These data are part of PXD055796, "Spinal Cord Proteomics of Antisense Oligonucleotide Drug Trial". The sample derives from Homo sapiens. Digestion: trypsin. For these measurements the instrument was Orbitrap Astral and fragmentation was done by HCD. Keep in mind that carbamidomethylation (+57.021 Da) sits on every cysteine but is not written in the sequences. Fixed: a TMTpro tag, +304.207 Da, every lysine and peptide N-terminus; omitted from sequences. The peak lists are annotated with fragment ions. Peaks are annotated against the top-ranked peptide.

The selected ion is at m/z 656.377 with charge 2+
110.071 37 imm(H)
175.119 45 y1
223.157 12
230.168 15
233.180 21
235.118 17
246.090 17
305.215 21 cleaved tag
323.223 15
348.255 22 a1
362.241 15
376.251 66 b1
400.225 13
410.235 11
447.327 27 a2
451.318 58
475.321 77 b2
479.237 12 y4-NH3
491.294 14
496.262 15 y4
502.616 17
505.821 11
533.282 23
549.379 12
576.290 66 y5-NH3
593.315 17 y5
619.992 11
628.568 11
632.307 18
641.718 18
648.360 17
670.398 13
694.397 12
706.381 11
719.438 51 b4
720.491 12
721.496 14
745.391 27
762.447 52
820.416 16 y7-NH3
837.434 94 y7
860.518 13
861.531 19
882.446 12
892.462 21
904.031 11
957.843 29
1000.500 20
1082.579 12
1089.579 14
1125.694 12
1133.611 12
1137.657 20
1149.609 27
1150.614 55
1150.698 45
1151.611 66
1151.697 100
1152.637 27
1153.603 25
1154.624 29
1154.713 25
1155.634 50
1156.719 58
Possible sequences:
1) AVPFPPSHR [95%]
Matched intensity: 32%
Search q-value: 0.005
Species: Homo sapiens
Precursor neutral mass: 1310.739 Da
Order taken from the database: P3-F4, P6-H8